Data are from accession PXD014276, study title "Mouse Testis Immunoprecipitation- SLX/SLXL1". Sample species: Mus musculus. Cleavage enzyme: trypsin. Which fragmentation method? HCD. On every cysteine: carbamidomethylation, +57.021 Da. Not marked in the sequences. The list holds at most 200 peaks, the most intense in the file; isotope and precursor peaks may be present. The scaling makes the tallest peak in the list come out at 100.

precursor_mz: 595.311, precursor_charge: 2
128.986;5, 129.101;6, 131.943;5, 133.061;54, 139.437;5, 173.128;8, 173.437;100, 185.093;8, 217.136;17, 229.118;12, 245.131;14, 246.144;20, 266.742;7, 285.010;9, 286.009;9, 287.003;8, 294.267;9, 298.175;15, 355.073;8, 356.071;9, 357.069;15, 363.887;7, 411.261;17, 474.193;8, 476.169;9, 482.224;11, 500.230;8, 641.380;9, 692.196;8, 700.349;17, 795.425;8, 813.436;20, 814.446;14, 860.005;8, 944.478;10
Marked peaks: y_1 (133.061), b_8 (813.436), y_2 (246.144), PSLL internal (411.261), b_7 (700.349), PSL internal (298.175), b_8 13C (814.446), y_2-NH3 (229.118), b_5-H2O (482.224), b_9 (944.478), b_8-H2O (795.425), b_5 (500.230), a_2 (173.128)
ID: VTSDPSLLMLN (prob. 99%)
Chemical formula: C51H88N12O18S | Theoretical neutral mass: 1188.6060 Da | Explained intensity: 43% | Bond coverage: 5 of 10 | Source protein: Tudor domain-containing protein 6 (Tdrd6, P61407) | Protein's organism: Mus musculus | Neutral mass: 1188.607 Da | Stretches of unproven order: V1-P5, S6-L7